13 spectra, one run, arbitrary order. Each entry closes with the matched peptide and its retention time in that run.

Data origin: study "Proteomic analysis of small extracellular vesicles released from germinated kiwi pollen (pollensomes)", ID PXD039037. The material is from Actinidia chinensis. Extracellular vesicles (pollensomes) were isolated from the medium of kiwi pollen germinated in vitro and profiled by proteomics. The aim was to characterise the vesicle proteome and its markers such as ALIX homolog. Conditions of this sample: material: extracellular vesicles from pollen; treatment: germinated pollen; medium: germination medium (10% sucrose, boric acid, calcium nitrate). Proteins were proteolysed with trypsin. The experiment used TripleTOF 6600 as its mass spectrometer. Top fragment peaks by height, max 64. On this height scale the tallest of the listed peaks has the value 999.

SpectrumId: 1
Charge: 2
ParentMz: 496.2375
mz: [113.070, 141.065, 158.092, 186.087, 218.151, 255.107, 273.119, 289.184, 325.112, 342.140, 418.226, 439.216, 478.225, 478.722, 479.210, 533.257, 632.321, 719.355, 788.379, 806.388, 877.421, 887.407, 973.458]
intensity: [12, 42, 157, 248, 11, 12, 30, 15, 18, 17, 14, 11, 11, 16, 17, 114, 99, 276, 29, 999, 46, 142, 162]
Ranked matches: {"NASSVDEAAK": 0.99}
Labelled peaks:
mz,ion
158.09,a2
186.09,b2
218.15,y2
255.11,b3-18
273.12,b3
289.18,y3
342.14,b4-18
418.23,y4
439.22,y9^2
533.26,y5
632.32,y6
719.36,y7
788.38,y8-18
806.39,y8
877.42,y9
Elution time: 11.6 minutes

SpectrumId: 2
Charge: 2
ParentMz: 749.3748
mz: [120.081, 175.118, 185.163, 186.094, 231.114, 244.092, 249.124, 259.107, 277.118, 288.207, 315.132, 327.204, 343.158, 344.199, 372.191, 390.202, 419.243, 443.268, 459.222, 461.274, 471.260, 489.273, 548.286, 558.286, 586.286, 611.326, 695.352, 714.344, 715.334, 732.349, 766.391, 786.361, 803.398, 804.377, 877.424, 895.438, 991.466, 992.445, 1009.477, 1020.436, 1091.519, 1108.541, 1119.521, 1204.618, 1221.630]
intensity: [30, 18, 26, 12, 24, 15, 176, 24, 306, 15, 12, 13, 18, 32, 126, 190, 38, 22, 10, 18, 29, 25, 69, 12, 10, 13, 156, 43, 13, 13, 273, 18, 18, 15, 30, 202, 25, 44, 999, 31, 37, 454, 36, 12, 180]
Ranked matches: {"EFLVNEAFEMLR": 0.99}
Labelled peaks:
mz,ion
120.08,imm. F
175.12,y1
244.09,int NE
249.12,a2
259.11,b2-18
277.12,b2
288.21,y2
315.13,int NEA
327.20,int LVN
343.16,int VNE
372.19,b3-18
390.20,b3
419.24,y3
461.27,a4
471.26,b4-18
489.27,b4
548.29,y4
586.29,b5-17
611.33,y10^2
695.35,y5
714.34,b6-18
715.33,b6-17
732.35,b6
766.39,y6
786.36,b7-17
803.40,b7
877.42,y7-18
895.44,y7
991.47,y8-18
992.45,y8-17
1009.48,y8
1091.52,y9-17
1108.54,y9
1204.62,y10-17
1221.63,y10
Elution time: 43.4 minutes

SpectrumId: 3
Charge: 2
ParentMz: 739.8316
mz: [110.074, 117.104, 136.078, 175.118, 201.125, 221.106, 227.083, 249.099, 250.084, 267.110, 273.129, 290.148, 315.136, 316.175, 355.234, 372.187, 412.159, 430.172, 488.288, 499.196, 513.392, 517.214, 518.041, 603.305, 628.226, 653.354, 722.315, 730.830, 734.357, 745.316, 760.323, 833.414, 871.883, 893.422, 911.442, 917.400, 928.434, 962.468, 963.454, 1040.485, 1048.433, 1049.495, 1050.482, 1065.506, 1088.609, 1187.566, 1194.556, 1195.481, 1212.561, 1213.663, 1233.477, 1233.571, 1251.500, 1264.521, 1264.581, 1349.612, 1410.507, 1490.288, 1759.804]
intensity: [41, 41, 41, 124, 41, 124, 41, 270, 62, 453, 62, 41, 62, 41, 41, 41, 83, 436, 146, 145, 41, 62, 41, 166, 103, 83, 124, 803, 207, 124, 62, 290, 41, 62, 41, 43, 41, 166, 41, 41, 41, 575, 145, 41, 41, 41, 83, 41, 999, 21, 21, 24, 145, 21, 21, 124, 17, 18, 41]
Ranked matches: {"EHYSEVMDVVDR": 0.99}
Labelled peaks:
mz,ion
110.07,imm. H
136.08,imm. Y
175.12,y1
249.10,b2-18
267.11,b2
290.15,y2
372.19,y3-17
412.16,b3-18
430.17,b3
488.29,y4
499.20,b4-18
517.21,b4
603.31,y5
628.23,b5-18
730.83,prec-18^2
734.36,y6
745.32,b6
833.41,y7
962.47,y8
1049.50,y9
1194.56,y10-18
1212.56,y10
1349.61,y11
Elution time: 27.0 minutes

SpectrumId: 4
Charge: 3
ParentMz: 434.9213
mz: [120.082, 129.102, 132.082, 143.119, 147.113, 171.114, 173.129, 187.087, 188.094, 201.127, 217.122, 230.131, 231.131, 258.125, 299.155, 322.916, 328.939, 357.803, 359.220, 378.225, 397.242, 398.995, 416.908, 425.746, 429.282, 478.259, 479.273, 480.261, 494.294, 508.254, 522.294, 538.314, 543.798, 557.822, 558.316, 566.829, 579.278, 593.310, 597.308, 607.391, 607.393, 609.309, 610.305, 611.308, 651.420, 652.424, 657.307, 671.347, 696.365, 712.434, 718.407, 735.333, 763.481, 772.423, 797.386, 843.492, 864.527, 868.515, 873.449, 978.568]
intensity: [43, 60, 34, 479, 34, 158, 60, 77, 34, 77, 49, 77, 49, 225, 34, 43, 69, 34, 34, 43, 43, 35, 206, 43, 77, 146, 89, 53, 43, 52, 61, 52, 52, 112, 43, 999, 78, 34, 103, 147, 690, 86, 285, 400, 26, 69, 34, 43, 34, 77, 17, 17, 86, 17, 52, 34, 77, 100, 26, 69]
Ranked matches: {"GIGPNTGVPLHLK": 0.99}
Labelled peaks:
mz,ion
129.10,y1-18
143.12,a2
147.11,y1
171.11,b2
522.29,b11^2
538.31,y10^2
557.82,y11-18^2
558.32,y11-17^2
566.83,y11^2
579.28,b7-18
597.31,b7
607.39,y5
696.37,b8
763.48,y7
864.53,y8
978.57,y9
Elution time: 27.5 minutes

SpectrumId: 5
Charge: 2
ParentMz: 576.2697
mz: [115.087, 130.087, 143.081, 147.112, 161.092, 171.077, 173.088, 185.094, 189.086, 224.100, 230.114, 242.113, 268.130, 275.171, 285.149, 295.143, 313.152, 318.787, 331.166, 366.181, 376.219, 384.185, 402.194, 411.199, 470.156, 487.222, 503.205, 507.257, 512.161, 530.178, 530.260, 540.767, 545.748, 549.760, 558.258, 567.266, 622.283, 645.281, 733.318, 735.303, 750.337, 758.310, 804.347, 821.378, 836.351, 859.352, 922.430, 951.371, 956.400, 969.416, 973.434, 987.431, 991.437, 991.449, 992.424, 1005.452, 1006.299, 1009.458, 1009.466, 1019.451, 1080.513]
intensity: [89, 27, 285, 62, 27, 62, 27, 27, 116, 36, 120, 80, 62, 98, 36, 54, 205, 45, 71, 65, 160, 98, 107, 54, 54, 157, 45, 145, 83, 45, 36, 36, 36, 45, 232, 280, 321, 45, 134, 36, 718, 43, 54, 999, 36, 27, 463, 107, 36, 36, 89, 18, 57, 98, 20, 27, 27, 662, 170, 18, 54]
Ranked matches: {"AASTAQDMTQK": 0.99}
Labelled peaks:
mz,ion
115.09,a2
130.09,y1-17
143.08,b2
147.11,y1
161.09,int ST-28
171.08,int ST-18
189.09,int ST
230.11,b3
275.17,y2
313.15,b4-18
331.17,b4
376.22,y3
384.19,b5-18
402.19,b5
411.20,y7^2
507.26,y4
530.26,b6
567.27,prec-18^2
622.28,y5
645.28,b7
733.32,y6-17
750.34,y6
758.31,b8-18
804.35,y7-17
821.38,y7
859.35,b9-18
922.43,y8
987.43,b10-18
991.45,y9-18
992.42,y9-17
1009.46,y9
1080.51,y10
Elution time: 13.2 minutes

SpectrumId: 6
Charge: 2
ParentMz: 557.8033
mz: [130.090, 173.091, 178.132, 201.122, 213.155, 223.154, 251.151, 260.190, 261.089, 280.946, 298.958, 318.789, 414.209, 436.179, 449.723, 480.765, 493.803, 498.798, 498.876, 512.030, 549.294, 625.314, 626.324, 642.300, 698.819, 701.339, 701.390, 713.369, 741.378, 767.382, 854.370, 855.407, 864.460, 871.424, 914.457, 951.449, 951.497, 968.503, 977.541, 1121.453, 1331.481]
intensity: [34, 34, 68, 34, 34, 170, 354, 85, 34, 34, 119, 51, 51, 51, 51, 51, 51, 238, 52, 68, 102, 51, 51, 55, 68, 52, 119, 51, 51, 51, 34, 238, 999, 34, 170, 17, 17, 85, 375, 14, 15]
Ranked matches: {"HLYNGGVNIK": 0.99}
Labelled peaks:
mz,ion
223.15,a2
251.15,b2
414.21,b3
480.77,y9-17^2
549.29,prec-17^2
642.30,b6
701.39,y7
713.37,a7
741.38,b7
855.41,b8
864.46,y8
968.50,b9
977.54,y9
Elution time: 20.9 minutes

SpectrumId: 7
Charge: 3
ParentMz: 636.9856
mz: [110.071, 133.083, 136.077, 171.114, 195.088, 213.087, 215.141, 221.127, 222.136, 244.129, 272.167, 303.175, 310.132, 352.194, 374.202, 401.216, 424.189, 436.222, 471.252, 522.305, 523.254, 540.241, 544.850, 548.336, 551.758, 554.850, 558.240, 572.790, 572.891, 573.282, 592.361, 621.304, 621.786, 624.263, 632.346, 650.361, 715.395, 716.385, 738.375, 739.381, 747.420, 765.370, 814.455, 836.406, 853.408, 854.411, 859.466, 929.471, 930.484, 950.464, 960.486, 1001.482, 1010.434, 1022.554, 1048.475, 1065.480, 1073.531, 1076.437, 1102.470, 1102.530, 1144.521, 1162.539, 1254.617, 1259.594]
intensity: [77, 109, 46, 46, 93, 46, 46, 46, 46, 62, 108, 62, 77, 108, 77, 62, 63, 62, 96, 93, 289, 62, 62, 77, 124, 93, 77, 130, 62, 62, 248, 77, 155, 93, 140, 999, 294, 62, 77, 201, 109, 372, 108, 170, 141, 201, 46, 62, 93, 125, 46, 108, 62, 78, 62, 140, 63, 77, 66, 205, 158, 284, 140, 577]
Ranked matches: {"TLHGLQPPDNAELFNDK": 0.99}
Labelled peaks:
mz,ion
110.07,imm. H
171.11,int GL
195.09,int HG
213.09,int PD
215.14,b2
244.13,y2-18
352.19,b3
471.25,b9-18^2
522.31,b5
523.25,y4
572.79,b11^2
621.30,y11-18^2
621.79,y11-17^2
624.26,int PPDNAE
632.35,b6-18
650.36,b6
747.42,b7
765.37,y6
836.41,y7
950.46,y8
1048.48,y9-17
1065.48,y9
1073.53,b10
1144.52,y10-18
1162.54,y10
1259.59,y11
Elution time: 30.1 minutes

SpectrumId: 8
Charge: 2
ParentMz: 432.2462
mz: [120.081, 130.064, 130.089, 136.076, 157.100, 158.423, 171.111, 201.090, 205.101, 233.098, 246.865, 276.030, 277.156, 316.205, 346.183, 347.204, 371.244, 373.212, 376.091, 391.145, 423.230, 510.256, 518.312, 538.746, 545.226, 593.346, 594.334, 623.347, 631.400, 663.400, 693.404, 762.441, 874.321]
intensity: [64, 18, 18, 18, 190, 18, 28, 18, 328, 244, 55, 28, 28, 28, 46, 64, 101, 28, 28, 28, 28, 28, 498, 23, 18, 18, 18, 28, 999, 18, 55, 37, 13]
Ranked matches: {"TMLFVRP": 0.95}
Labelled peaks:
mz,ion
120.08,imm. F
205.10,a2
233.10,b2
316.21,y5^2
346.18,b3
371.24,y3
373.21,y6-17^2
518.31,y4
631.40,y5
762.44,y6
Elution time: 32.1 minutes

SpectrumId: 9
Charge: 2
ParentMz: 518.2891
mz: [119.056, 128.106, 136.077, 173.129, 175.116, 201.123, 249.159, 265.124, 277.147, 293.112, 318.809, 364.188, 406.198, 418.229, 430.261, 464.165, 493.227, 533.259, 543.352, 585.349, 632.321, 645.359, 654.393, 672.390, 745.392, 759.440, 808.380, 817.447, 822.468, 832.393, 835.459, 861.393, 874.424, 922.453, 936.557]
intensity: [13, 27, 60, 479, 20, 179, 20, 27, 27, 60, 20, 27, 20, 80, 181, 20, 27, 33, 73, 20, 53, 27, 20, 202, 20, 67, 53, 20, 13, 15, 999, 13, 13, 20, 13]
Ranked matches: {"SIYEIPSVK": 0.99}
Labelled peaks:
mz,ion
136.08,imm. Y
173.13,a2
201.12,b2
293.11,int YE
364.19,b3
406.20,int IYE
418.23,y7^2
430.26,y4
493.23,b4
543.35,y5
654.39,y6-18
672.39,y6
817.45,y7-18
835.46,y7
Elution time: 29.4 minutes

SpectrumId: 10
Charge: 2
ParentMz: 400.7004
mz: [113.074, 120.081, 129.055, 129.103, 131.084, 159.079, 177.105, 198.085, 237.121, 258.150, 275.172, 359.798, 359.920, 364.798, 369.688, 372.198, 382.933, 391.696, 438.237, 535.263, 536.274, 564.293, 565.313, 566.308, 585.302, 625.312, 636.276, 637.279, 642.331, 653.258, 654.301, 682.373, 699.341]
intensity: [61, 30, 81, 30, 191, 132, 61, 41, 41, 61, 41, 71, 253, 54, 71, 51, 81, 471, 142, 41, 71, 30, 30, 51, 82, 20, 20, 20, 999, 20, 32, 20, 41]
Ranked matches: {"GTGFYQK": 0.99}
Labelled peaks:
mz,ion
120.08,imm. F
129.10,y1-18
131.08,a2
159.08,b2
198.09,b3-18
258.15,y2-17
275.17,y2
372.20,y6^2
391.70,prec-18^2
438.24,y3
585.30,y4
625.31,y5-17
636.28,b6-18
637.28,b6-17
642.33,y5
654.30,b6
Elution time: 17.5 minutes

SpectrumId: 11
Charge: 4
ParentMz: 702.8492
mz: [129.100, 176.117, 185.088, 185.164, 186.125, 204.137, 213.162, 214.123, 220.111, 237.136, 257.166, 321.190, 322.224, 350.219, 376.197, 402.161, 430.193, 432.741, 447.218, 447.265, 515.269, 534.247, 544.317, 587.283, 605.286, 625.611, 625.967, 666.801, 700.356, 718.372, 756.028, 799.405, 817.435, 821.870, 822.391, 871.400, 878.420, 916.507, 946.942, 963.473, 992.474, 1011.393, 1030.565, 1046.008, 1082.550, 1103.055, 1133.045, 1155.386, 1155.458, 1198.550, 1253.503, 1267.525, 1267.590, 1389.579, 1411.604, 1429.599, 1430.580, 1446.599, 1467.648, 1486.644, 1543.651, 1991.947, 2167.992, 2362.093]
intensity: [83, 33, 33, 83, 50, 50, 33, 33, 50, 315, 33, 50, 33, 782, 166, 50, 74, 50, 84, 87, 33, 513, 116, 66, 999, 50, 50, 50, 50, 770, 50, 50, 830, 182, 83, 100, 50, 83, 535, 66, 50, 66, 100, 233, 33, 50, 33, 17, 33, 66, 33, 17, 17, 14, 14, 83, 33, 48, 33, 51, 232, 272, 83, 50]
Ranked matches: {"VHLPPPPSGAESHGPSC(+57.02)AGGVVLASQDGK": 0.99}
Labelled peaks:
mz,ion
186.13,y2-18
204.14,y2
237.14,b2
321.19,b6^2
322.22,a3
350.22,b3
402.16,int ASQD
430.19,y4-17
432.74,b9-18^2
447.22,y4
447.27,b4
534.25,y5
544.32,b5
587.28,y6-18
605.29,y6
700.36,y7-18
718.37,y7
817.44,y8
916.51,y9
946.94,b20^2
992.47,y21^2
1030.57,y11
1046.01,b22^2
1082.55,b11
1133.05,y24^2
1991.95,b21
2167.99,y23
2362.09,y25
Elution time: 25.6 minutes

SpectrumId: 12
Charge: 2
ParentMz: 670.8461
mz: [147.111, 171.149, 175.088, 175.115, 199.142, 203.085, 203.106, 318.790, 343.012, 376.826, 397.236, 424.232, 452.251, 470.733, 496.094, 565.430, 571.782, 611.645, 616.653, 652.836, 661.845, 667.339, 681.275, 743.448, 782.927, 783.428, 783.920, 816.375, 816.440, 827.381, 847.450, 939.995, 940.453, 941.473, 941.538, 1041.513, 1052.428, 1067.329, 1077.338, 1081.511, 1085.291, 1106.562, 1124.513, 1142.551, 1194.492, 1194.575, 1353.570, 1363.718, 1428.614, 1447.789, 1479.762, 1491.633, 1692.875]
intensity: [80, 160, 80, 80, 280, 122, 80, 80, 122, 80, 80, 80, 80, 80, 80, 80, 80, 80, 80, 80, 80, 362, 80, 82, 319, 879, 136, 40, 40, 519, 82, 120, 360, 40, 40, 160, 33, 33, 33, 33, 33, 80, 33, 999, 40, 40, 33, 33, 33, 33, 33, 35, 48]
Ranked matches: {"VVTTIC(+57.02)AATNYK": 0.99}
Labelled peaks:
mz,ion
147.11,y1
171.15,a2
199.14,b2
470.73,y8^2
571.78,y10^2
661.85,prec-18^2
667.34,y6
816.44,b8
827.38,y7
940.45,y8
1041.51,y9
1142.55,y10
1194.58,b11
Elution time: 24.6 minutes

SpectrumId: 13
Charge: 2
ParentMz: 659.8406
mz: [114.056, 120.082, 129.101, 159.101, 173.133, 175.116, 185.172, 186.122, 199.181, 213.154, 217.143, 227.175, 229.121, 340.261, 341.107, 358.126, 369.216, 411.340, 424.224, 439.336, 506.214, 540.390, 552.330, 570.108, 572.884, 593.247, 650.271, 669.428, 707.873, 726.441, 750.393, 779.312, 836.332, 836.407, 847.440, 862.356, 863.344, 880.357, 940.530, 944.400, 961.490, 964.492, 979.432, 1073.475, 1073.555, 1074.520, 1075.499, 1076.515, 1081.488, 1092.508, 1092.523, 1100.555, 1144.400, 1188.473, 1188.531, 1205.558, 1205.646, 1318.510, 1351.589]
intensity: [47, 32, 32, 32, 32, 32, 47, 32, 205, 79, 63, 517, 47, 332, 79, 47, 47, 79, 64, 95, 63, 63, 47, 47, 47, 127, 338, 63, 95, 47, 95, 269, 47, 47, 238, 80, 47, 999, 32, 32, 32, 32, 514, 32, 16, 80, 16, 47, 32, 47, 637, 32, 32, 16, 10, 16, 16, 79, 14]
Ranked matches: {"LLLVTEGSNGC(+57.02)R": 0.99}
Labelled peaks:
mz,ion
175.12,y1
199.18,a2
227.18,b2
340.26,b3
439.34,b4
506.21,y4
593.25,y5
650.27,y6
669.43,b6
726.44,b7
779.31,y7
862.36,y8-18
863.34,y8-17
880.36,y8
979.43,y9
1074.52,y10-18
1075.50,y10-17
1092.51,y10
Elution time: 27.8 minutes